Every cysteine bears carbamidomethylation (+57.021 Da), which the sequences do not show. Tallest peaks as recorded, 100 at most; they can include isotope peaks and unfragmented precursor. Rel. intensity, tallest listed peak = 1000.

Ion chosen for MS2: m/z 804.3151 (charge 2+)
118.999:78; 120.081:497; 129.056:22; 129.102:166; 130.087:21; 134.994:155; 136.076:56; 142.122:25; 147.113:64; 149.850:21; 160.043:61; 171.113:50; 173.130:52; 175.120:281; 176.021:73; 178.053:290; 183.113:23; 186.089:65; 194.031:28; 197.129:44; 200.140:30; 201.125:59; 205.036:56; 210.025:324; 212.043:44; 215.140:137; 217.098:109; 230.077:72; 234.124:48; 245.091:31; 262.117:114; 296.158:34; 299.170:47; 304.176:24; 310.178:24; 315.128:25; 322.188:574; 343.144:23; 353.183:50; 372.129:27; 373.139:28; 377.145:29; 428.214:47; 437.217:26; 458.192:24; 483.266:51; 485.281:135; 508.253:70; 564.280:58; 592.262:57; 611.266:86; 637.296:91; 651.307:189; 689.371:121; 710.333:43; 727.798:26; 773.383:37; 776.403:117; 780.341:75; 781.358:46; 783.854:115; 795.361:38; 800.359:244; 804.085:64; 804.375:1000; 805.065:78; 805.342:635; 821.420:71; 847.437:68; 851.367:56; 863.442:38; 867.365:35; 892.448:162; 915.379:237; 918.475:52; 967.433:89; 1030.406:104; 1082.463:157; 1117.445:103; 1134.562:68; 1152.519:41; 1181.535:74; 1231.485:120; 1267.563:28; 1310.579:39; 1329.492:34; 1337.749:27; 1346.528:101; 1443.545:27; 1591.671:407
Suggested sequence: FNDNSDDYEADFR, probability 99%
PTMs: none
Theoretical neutral mass: 1606.6172 Da
Precursor mass error: -1.0 ppm
Intensity explained: 30%
Source protein: Midasin (MDN1, Q12019)
Species: Saccharomyces cerevisiae
Identified fragments: 120.081 immonium F | 136.076 immonium Y | 175.120 y1 | 234.124 a2 | 245.091 b2-17 | 262.117 b2 | 304.176 y2-18 | 322.188 y2 | 377.145 b3 | 437.217 y3 | 458.192 y7^2+ | 508.253 y4 | 637.296 y5 | 800.359 y6 | 915.379 y7 | 1030.406 y8 | 1117.445 y9 | 1231.485 y10 | 1329.492 y11-17 | 1346.528 y11 | 1443.545 y12-17

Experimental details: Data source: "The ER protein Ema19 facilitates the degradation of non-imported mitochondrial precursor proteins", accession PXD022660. Organisms in this study: Chlamydomonas reinhardtii and Saccharomyces cerevisiae. The study asks how the ER membrane protein Ema19 affects the fate of mitochondrial precursor proteins that fail to be imported in yeast. Sample details: material: cell lysate; medium: full medium with 2% glucose; extract: GFP-Trap co-immunoprecipitation, on-bead tryptic digest. The digestion used trypsin. Which instrument? Q Exactive HF. These are deconvoluted peaks, so an ion of higher charge, the precursor included, can appear at its 1+ m/z.